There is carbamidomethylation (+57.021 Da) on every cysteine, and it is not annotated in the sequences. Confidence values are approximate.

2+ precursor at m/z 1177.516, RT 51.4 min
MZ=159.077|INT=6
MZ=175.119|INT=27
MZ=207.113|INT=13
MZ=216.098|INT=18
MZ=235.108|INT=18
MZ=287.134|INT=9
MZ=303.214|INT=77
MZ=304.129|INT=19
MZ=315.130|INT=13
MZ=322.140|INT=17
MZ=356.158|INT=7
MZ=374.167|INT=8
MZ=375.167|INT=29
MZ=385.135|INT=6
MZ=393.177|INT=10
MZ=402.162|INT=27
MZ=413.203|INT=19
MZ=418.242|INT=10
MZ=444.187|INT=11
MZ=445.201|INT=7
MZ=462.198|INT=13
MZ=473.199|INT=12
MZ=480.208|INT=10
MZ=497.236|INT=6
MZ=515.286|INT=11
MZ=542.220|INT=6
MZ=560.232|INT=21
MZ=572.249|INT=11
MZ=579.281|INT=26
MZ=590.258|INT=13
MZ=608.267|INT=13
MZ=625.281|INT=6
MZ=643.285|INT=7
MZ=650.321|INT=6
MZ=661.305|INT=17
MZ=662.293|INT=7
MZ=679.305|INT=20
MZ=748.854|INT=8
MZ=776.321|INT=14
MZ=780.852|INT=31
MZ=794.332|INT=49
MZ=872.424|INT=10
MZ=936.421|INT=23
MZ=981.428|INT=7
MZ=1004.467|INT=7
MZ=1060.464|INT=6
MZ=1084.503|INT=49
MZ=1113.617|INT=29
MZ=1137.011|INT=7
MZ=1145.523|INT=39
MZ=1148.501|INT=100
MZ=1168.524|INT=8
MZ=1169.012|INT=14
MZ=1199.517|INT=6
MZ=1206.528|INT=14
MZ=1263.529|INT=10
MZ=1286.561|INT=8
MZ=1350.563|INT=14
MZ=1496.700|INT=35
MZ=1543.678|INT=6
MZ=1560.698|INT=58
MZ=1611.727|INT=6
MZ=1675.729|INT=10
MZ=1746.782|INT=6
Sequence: SFSASQADPLSDPDQM[+15.9949]NEDKR - firm
PTMs: oxidation on M16 | Share of listed intensity explained: 77% | Bonds covered: 14 of 20 | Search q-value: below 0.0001 | From protein: Pro-glucagon (GCG, P01275) | Position in protein: 32-52 | Organism: Homo sapiens | Neutral mass: 2353.017 Da
Peaks accounted for:
MZ=159.077|INT=6 <SA internal>
MZ=175.119|INT=27 <y1>
MZ=207.113|INT=13 <a2>
MZ=216.098|INT=18 <SQ internal>
MZ=235.108|INT=18 <b2>
MZ=287.134|INT=9 <ASQ internal>
MZ=303.214|INT=77 <y2>
MZ=304.129|INT=19 <b3-H2O>
MZ=315.130|INT=13 <QAD internal>
MZ=322.140|INT=17 <b3>
MZ=356.158|INT=7 <unknown>
MZ=374.167|INT=8 <SASQ internal>
MZ=375.167|INT=29 <b4-H2O>
MZ=385.135|INT=6 <unknown>
MZ=393.177|INT=10 <b4>
MZ=402.162|INT=27 <SQAD internal>
MZ=413.203|INT=19 <DPLS internal>
MZ=418.242|INT=10 <y3>
MZ=444.187|INT=11 <unknown>
MZ=445.201|INT=7 <unknown>
MZ=462.198|INT=13 <b5-H2O>
MZ=473.199|INT=12 <unknown>
MZ=480.208|INT=10 <b5>
MZ=497.236|INT=6 <unknown>
MZ=515.286|INT=11 <unknown>
MZ=542.220|INT=6 <unknown>
MZ=560.232|INT=21 <unknown>
MZ=572.249|INT=11 <unknown>
MZ=579.281|INT=26 <unknown>
MZ=590.258|INT=13 <b6-H2O>
MZ=608.267|INT=13 <b6>
MZ=625.281|INT=6 <PLSDPD internal>
MZ=643.285|INT=7 <unknown>
MZ=650.321|INT=6 <unknown>
MZ=661.305|INT=17 <unknown>
MZ=662.293|INT=7 <unknown>
MZ=679.305|INT=20 <b7>
MZ=748.854|INT=8 <y13-CH4SO^2>
MZ=776.321|INT=14 <b8-H2O>
MZ=780.852|INT=31 <y13^2>
MZ=794.332|INT=49 <b8>
MZ=872.424|INT=10 <y7-CH4SO>
MZ=936.421|INT=23 <y7>
MZ=981.428|INT=7 <y17^2>
MZ=1004.467|INT=7 <b10>
MZ=1060.464|INT=6 <y19^2>
MZ=1084.503|INT=49 <y9-CH4SO>
MZ=1113.617|INT=29 <unknown>
MZ=1137.011|INT=7 <unknown>
MZ=1145.523|INT=39 <unknown>
MZ=1148.501|INT=100 <y9>
MZ=1168.524|INT=8 <unknown>
MZ=1169.012|INT=14 <p-NH3^2>
MZ=1199.517|INT=6 <unknown>
MZ=1206.528|INT=14 <b12>
MZ=1263.529|INT=10 <y10>
MZ=1286.561|INT=8 <b13-NH3>
MZ=1350.563|INT=14 <y11>
MZ=1496.700|INT=35 <y13-CH4SO>
MZ=1543.678|INT=6 <y13-NH3>
MZ=1560.698|INT=58 <y13>
MZ=1611.727|INT=6 <y14-CH4SO>
MZ=1675.729|INT=10 <y14>
MZ=1746.782|INT=6 <unknown>

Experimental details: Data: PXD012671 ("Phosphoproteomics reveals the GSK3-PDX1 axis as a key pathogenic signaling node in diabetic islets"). Species in the dataset: Homo sapiens and Mus musculus. Sample details: material: pancreatic islets. The proteins were cleaved with trypsin. MS2 spectra: HCD, acquired on Q Exactive.